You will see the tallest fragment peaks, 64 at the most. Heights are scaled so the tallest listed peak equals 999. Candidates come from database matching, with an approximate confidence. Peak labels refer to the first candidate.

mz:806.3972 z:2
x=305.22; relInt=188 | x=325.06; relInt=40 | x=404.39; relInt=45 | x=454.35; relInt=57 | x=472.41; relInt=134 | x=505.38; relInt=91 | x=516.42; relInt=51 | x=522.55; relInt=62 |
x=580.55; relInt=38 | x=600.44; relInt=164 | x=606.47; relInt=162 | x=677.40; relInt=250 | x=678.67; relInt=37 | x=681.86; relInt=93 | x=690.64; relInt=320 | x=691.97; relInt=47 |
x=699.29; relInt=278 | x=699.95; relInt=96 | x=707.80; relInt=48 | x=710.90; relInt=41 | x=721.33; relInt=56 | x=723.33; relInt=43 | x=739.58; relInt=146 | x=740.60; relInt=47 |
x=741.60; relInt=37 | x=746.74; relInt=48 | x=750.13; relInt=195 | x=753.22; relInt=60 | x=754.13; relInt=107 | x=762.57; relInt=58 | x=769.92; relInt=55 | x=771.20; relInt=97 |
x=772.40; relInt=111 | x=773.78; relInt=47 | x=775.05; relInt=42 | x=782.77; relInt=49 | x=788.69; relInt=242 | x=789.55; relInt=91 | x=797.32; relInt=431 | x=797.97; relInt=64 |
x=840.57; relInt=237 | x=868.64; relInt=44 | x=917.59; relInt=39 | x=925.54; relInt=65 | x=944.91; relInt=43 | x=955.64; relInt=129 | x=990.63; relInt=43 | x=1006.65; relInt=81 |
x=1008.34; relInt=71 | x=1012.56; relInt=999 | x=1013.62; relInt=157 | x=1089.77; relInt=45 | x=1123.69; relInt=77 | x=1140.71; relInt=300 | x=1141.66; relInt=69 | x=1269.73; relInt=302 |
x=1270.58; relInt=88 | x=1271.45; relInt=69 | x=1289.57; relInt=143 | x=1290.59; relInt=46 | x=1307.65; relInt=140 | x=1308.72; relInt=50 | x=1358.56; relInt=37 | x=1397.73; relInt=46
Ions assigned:
- 305.22: y(3)
- 404.39: y(4)
- 454.35: b(4)-18
- 472.41: b(4)
- 505.38: y(5)
- 600.44: b(5)
- 606.47: y(6)
- 677.40: y(7)
- 690.64: y(13)-18(2+)
- 750.13: y(14)(2+)
- 772.40: b(7)
- 797.32: precursor-18(2+)
- 840.57: y(8)
- 917.59: b(8)-18
- 955.64: y(9)
- 1006.65: b(9)
- 1012.56: y(10)
- 1013.62: y(10) M+1
- 1123.69: y(11)-17
- 1140.71: y(11)
- 1141.66: y(11) M+1
- 1269.73: y(12)
- 1270.58: y(12) M+1
- 1307.65: b(12)
- 1308.72: b(12) M+1
- 1397.73: y(13)
Plausible peptides:
1. LTQEQGDYATTVSAK	almost certain
Chemical formula: C68H110N18O27
Theoretical neutral mass: 1610.7788 Da
Precursor mass error: +0.7 ppm
Cleavages seen: 12 of 14
Protein match: Acriflavin resistance protein (NWMN_2162, A0A0H3K9Y3)
Position in protein: 832-846
Species: Staphylococcus aureus
Observed mass: 1610.780 Da
Residues whose order the peaks leave open: S13-K15

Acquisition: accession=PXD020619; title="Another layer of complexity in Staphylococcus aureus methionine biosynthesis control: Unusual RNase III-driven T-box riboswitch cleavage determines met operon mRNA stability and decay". The biological source of the sample is Staphylococcus aureus subsp. aureus str. Newman. Recorded for this sample: strain: Newman; material: cells; medium: chemically defined medium without methionine; treatment: methionine addition after methionine deprivation; dose: 10 mM methionine; time: 240 min after methionine addition; method: Orbitrap Elite, label-free. Proteins were cut into peptides with trypsin. These are CID spectra. Fragment masses are of low resolution, good to about 0.5 m/z.